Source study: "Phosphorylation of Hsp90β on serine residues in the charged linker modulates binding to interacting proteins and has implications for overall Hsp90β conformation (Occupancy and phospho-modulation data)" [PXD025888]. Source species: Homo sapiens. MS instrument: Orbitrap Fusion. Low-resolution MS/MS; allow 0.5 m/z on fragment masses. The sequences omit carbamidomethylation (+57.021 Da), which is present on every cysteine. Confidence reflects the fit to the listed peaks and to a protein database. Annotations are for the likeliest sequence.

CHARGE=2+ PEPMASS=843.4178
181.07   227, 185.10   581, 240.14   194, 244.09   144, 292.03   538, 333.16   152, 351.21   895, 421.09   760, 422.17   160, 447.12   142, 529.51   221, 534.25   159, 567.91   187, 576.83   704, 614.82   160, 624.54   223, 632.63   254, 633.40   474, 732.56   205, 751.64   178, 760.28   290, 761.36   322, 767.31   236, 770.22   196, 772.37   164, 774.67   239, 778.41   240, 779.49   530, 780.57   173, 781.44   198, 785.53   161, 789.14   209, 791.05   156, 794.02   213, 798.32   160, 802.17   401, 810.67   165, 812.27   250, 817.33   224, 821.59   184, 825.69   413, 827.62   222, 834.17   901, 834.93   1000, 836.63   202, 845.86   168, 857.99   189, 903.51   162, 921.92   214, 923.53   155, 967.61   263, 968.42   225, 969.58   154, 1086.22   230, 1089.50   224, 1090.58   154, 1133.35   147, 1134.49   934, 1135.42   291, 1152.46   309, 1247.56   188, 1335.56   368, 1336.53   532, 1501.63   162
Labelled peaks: no ion series assigned
Candidate: none found